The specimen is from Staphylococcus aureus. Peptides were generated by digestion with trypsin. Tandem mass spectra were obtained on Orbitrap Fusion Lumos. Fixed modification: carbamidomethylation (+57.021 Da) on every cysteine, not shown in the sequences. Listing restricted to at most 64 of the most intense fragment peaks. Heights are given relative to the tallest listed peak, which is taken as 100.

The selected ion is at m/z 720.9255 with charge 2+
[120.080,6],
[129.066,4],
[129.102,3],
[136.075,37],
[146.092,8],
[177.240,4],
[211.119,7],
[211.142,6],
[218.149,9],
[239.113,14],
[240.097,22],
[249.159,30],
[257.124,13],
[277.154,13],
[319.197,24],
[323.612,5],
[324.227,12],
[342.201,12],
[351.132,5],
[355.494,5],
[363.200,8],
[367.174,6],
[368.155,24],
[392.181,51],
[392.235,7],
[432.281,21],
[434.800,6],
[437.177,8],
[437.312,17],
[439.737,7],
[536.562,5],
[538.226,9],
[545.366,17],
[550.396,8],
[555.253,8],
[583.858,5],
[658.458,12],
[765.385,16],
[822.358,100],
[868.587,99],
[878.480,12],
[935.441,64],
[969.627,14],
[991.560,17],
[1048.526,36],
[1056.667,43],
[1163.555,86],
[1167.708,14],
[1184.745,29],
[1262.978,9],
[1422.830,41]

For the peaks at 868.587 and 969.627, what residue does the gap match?
The difference is 101.040, which corresponds to threonine (T), residue mass 101.048.

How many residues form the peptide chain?
Its length is 13 residues.

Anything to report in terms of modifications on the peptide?
No modification to report.

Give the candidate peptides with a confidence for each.
#1 QQQSTPIIIITAK: 99%

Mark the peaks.
129.10 is y1-H2O+ | 211.14 is internal PI | 218.15 is y2+ | 239.11 is b2-H2O+ | 240.10 is b2-NH3+ | 257.12 is b2+ | 319.20 is y3+ | 324.23 is internal PII | 367.17 is b3-H2O+ | 368.16 is b3-NH3+ | 432.28 is y4+ | 434.80 is y8++ | 437.31 is internal PIII | 545.37 is y5+ | 550.40 is internal PIIII | 555.25 is b5-H2O+ | 583.86 is y11-H2O++ | 658.46 is y6+ | 765.39 is b7-H2O+ | 868.59 is y8+ | 878.48 is b8-H2O+ | 969.63 is y9+ | 991.56 is b9-H2O+ | 1056.67 is y10+ | 1167.71 is y11-NH3+
Probable second peptide in the scan: YLDLITNEDSTR, 2+, precursor 720.36. Ions: 277.15 is b2+ | 363.20 is y3+ | 392.18 is b3+ | 822.36 is y7+ | 935.44 is y8+ | 1048.53 is y9+ | 1163.56 is y10+